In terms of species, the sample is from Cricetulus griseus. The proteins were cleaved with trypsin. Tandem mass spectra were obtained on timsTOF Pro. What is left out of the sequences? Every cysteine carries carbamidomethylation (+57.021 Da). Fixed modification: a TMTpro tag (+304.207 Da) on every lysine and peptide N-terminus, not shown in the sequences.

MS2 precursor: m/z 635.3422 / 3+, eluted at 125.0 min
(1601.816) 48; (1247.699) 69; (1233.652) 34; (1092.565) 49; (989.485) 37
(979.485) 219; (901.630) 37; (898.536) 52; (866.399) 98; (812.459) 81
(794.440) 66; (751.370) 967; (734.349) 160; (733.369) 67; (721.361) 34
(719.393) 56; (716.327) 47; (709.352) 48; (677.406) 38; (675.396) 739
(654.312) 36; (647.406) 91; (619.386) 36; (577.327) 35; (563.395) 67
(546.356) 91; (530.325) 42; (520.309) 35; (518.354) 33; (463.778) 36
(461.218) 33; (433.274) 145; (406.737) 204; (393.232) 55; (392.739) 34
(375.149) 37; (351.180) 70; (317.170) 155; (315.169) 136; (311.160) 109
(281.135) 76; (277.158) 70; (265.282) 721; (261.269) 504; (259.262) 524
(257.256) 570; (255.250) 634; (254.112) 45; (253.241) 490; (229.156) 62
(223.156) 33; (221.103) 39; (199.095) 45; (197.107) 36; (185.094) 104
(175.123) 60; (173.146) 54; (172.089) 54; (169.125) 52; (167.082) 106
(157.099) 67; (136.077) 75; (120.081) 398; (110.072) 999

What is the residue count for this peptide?
Residue count: 14.

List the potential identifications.
QLEHLLDPSSFTGR
Estimated probability: 99%

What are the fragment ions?
110.072 (immonium H) | 120.081 (immonium F) | 406.737 (b4++) | 433.274 (b1+) | 518.354 (a2+) | 546.356 (b2+) | 577.327 (b7++) | 647.406 (a3+) | 654.312 (y6+) | 675.396 (b3+) | 733.369 (y7-H2O+) | 734.349 (y7-NH3+) | 751.370 (y7+) | 794.440 (b4-H2O+) | 812.459 (b4+) | 866.399 (y8+) | 979.485 (y9+) | 1092.565 (y10+)

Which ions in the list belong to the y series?
y6, y7, y8, y9 and y10.